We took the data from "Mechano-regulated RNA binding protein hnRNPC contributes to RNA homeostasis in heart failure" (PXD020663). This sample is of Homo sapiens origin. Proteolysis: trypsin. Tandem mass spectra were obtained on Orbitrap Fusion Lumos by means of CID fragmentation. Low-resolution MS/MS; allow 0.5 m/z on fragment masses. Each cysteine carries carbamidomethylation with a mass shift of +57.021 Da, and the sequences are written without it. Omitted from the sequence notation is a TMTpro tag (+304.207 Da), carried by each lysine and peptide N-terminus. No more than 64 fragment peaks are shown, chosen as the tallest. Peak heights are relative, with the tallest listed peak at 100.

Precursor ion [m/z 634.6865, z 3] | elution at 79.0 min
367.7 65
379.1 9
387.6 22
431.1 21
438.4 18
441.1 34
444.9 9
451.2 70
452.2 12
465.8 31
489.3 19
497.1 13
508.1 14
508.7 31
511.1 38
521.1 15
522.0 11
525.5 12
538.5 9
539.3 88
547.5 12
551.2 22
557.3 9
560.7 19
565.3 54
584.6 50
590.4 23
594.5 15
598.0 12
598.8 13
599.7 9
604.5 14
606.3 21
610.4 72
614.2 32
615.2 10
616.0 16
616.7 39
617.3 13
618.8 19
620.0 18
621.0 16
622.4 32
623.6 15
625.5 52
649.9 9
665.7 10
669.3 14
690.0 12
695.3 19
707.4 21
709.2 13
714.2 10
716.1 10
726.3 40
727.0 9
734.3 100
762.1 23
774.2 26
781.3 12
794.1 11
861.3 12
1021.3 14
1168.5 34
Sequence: AIPQFCFPDAK (prob. 99%)
PTMs: only the fixed ones
Calculated monoisotopic mass: 1901.0366 Da
Share of listed intensity explained: 36%
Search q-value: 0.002
Stretches of unproven order: A1-I2, P3-Q4, P8-A10
Annotation: y1 (451.2), y4 (734.3), y4^2 (367.7), y5^2 (441.1), y6^2 (521.1), y9^2 (707.4), b2 (489.3), b4 (714.2), b5 (861.3), b5^2 (431.1), b6 (1021.3), b6^2 (511.1), b7 (1168.5), b7^2 (584.6), b10^2 (726.3), y1 M+1 (452.2)